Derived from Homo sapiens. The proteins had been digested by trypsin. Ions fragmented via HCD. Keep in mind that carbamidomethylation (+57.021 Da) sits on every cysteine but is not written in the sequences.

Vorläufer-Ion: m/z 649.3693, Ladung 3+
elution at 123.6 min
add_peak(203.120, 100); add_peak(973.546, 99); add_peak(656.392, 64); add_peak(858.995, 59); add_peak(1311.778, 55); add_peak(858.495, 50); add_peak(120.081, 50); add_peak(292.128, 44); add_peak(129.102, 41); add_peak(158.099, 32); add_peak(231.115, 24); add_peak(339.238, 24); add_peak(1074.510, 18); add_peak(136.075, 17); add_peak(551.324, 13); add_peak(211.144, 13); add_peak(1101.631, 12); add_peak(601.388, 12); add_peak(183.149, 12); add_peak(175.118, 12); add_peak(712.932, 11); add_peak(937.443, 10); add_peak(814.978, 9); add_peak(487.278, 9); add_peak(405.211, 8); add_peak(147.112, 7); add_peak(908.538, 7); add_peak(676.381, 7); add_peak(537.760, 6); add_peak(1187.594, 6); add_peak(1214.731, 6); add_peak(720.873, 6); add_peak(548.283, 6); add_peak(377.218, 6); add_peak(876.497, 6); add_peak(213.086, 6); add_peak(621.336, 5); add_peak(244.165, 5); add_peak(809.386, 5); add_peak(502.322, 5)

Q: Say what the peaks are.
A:
- 203.120: a2
- 973.546: b9
- 656.392: y11^2
- 858.995: y15^2 M+1
- 1311.778: y11
- 858.495: y15^2
- 120.081: imm(F)
- 292.128: SGF internal
- 231.115: b2
- 339.238: PLK internal
- 551.324: y9^2
- 211.144: IP internal
- 1101.631: y9
- 183.149: IP-CO internal
- 175.118: y1
- 712.932: y12^2
- 814.978: y14^2
- 487.278: b9^2
- 405.211: SGFI internal
- 676.381: y5
- 1214.731: y10
- 548.283: y4
- 876.497: y7

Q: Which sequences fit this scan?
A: MVSGFIPLKPTVKMLER, 0.99

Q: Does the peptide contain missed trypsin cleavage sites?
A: Uncut after K13; total 1.

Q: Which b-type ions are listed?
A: b2 and b9.